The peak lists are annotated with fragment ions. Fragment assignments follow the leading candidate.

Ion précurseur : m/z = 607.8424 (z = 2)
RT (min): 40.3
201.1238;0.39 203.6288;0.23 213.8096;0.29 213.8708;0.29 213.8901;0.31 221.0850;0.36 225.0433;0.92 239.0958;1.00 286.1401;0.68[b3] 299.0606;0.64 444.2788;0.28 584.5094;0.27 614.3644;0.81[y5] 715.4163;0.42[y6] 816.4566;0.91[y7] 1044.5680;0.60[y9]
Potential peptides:
- AVDITTPK[+72.0211]AAR (0.90)
Calculated monoisotopic mass: 1213.6667 Da
Share of listed intensity explained: 41%
Bond coverage: 5 of 10
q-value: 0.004
Organism: Homo sapiens
Measured neutral mass: 1213.670 Da
Residues whose order the peaks leave open: A1-V2, P7-R11

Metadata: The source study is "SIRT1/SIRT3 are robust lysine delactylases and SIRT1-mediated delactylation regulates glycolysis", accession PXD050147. Origin (species): Homo sapiens. Experimental condition: strain: HepG2; material: cells; health: hepatoblastoma; genotype: wild type; extract: lysine lactylation peptide enrichment (pan anti-Kla). Digestion of the proteins employed trypsin. Fragmentation was carried out by HCD, with Q Exactive HF as the instrument.